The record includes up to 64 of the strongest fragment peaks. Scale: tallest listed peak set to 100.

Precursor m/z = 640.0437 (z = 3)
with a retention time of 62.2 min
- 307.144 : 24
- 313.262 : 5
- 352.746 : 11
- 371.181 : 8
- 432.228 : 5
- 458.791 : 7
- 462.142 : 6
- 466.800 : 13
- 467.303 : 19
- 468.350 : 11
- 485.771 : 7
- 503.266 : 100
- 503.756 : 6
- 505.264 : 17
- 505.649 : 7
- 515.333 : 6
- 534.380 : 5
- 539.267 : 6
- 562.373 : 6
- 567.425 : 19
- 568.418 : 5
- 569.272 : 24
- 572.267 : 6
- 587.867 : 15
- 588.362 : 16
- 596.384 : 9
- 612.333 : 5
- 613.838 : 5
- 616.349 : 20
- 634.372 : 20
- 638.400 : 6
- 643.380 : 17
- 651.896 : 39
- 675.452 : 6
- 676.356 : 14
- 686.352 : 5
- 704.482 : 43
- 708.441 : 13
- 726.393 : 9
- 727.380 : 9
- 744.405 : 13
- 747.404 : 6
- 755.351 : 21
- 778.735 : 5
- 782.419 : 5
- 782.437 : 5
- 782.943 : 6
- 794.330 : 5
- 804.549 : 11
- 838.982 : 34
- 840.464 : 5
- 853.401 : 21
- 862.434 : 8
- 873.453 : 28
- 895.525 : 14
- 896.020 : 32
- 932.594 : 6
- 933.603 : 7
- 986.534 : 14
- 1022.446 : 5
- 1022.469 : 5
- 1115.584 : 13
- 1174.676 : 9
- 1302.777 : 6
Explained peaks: 307.144 = y2 +C(cam)K, 503.266 = y4 +PV, 616.349 = y5 +I, 744.405 = y6 +Q, 873.453 = y7 +E, 986.534 = y8 +L, 1115.584 = y9 +E, 676.356 = y11 2+ +HV, 782.437 = y13 2+ +LV, 838.982 = y14 2+ +L, 895.525 = y15 2+ +L, 468.350 = b4, 567.425 = b5 +V, 704.482 = b6 +H, 352.746 = b6 2+, 932.594 = b8 +VE, 466.800 = b8 2+, 587.867 = b10 2+ +LE, 1302.777 = b11 +Q, 651.896 = b11 2+, 708.441 = b12 2+ +I, 727.380 = y6-NH3, 643.380 = b11-NH3 2+, 634.372 = precursor-NH3 3+, 782.943 = y13 2+ isotope
Best candidate: KLLLVHVELEQIPVC(cam)K
Est. probability: 0.99
Modified residues: carbamidomethylation on C15 | Share of listed intensity explained: 59% | Bond coverage: 13 of 15 | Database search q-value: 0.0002

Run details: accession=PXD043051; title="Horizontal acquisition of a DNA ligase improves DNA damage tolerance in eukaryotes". Biological source: Adineta vaga. Experimental condition: material: whole animal soluble protein extract. Proteins were digested with trypsin. Data were collected on timsTOF Pro.